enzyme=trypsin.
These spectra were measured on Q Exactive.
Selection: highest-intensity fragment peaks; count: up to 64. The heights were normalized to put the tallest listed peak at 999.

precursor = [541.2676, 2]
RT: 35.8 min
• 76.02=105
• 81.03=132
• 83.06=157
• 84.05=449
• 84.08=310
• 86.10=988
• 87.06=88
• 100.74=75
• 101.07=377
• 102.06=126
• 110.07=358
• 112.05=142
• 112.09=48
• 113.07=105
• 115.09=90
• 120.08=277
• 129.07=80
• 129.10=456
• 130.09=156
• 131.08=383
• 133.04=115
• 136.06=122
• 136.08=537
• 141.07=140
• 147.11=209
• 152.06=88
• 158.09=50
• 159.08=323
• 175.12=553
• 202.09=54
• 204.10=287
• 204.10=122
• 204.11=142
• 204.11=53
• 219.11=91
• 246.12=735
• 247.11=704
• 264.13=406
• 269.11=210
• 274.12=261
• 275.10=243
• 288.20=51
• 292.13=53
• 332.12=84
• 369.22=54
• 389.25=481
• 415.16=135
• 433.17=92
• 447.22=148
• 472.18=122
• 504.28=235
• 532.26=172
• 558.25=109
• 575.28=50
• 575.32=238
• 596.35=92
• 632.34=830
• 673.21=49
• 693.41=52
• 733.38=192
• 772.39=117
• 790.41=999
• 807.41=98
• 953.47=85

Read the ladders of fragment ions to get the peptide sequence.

For the precursor at m/z 541.2676 in charge state 2+, the neutral mass is 1080.521 Da.

Reading from the C-terminal end, the y series starts at water plus a proton (19.018):
y1 175.12: +156.10 = R
y2 288.20: +113.08 = L/I
y3 389.25: +101.05 = T
y4 504.28: +115.03 = D
y5 575.32: +71.04 = A
y6 632.34: +57.02 = G
y7 733.38: +101.04 = T
y8 790.41: +57.03 = G
y9 953.47: +163.06 = Y
Delta (MH+ - last y): 128.06 = Q

The matched peptide is QYGTGADTLR, calculated mass 1080.520 Da. The steps do not tell L from I, so the letters chosen there are not shown by the ladders.

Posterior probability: 0.99
Ions assigned:
mz,ion
84.05,Q-NH3 immonium
86.10,L/I immonium
101.07,a1
112.09,R-NH3 immonium
129.07,int(GA)
131.08,int(GT-CO)
136.08,Y immonium
141.07,int(GT-H2O)
158.09,y1-NH3
159.08,int(GT)
175.12,y1
264.13,a2
274.12,b2-H2O
275.10,b2-NH3
288.20,y2
292.13,b2
332.12,b3-NH3
389.25,y3
433.17,b4-NH3
504.28,y4
532.26,parent-H2O^2+
575.32,y5
632.34,y6
733.38,y7
772.39,y8-H2O
790.41,y8
953.47,y9